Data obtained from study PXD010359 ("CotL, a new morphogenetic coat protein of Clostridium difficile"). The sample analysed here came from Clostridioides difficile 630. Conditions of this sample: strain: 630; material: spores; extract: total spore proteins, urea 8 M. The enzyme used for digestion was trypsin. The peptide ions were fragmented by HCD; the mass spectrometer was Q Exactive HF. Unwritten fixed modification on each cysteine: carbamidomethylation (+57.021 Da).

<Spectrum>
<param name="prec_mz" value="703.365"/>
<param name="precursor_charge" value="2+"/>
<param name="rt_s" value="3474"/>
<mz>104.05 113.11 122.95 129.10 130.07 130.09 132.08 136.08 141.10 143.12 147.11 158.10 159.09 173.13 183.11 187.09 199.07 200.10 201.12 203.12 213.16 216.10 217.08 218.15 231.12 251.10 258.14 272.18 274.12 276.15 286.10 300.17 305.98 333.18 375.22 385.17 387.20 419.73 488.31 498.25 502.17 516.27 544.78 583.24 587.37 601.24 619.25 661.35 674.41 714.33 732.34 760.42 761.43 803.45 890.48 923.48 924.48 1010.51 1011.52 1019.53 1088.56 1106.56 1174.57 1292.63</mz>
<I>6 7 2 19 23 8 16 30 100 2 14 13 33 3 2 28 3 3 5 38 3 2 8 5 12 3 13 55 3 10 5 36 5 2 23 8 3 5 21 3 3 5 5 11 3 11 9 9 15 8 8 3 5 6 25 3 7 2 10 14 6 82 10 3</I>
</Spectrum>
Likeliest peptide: LWSESESVIVEK
Match probability: 99%
Molecular formula: C63H100N14O22; Cleavages seen: 11 of 11; From protein: Methyltransferase (CD630_06730, Q189L5); Location: 177-188; Species: Clostridioides difficile; Stretches of unproven order: none
Marked peaks: y1-H2O 129.10, y1-NH3 130.09, y1 147.11, immonium W 159.09, internal-SE-H2O 199.07, internal-VI 213.16, internal-SE 217.08, y2-H2O 258.14, a2 272.18, internal-WS 274.12, y2 276.15, b2 300.17, y3 375.22, b3 387.20, y4 488.31, y10-H2O^2 544.78, y5 587.37, y6 674.41, y7 803.45, y8 890.48, y9 1019.53, y10-H2O 1088.56, y10 1106.56, y11 1292.63
Another precursor seems to contribute: MVYSYVTNIDAK (2+), giving y2 218.15, b2 231.12, y3 333.18, y6 661.35, y7 760.42, y8 923.48